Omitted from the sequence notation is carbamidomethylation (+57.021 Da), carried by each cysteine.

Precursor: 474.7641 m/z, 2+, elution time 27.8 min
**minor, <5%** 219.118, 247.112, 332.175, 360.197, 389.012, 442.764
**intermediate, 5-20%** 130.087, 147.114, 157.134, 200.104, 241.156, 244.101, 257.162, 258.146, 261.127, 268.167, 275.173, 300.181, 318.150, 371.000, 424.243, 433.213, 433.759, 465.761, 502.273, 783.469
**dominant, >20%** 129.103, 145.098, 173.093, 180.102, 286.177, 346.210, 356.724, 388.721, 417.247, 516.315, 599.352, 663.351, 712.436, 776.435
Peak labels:
- y1-H2O, 129.103
- y1-NH3, 130.087
- a2, 145.098
- y1, 147.114
- b2, 173.093
- int(AQ), 200.104
- int(M[+15.9949]V-CO), 219.118
- int(M[+15.9949]V), 247.112
- y2-H2O, 257.162
- y2-NH3, 258.146
- int(LM[+15.9949]), 261.127
- b3-H2O, 268.167
- y2, 275.173
- b3, 286.177
- y6-CH4SO^2, 300.181
- int(M[+15.9949]VA), 318.150
- y6^2, 332.175
- y3, 346.210
- y7-CH4SO^2, 356.724
- int(LM[+15.9949]V), 360.197
- y7^2, 388.721
- y4, 417.247
- y8^2, 424.243
- b4, 433.213
- parent-CH4SO^2, 442.764
- parent-H2O^2, 465.761
- y5, 516.315
- y6-CH4SO, 599.352
- y6, 663.351
- y7-CH4SO, 712.436
- y7, 776.435
Proposed peptide: TALM[+15.9949]VAAQK (99%)
Modifications: oxidation on M4; Chemical formula: C40H73N11O13S; Error: +2.8 ppm; Share of listed intensity explained: 90%; From protein: Fibronectin type 3 and ankyrin repeat domains protein 1 (FANK1, Q8TC84); Residues: 146-154; Species: Homo sapiens

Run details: The specimen is from Homo sapiens. Ion dissociation was performed by HCD.